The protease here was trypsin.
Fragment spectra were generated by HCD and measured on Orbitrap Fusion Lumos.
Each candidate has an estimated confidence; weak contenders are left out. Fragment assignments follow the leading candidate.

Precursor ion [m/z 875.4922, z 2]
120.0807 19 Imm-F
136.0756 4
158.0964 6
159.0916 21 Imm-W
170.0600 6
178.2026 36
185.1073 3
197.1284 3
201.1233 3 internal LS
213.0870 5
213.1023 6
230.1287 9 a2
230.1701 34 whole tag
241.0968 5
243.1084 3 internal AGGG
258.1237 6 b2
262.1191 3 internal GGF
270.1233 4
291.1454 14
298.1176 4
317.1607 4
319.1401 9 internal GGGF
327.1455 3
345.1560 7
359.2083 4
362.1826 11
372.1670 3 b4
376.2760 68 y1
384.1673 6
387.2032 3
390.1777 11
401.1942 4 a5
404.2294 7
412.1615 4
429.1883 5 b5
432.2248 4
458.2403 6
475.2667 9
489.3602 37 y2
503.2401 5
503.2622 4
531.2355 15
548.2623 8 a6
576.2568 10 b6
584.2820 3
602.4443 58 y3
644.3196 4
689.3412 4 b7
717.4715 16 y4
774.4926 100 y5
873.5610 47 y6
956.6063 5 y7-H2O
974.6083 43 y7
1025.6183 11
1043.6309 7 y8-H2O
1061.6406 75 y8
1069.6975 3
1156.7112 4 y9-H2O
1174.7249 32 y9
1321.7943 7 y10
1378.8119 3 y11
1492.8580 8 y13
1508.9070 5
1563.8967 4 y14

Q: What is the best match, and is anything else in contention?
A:
1. WAGGGFLSTVGDLLK[TMT6plex] - 0.99

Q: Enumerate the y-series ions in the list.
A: y1, y2, y3, y4, y5, y6, y7, y8, y9, y10, y11, y13 and y14.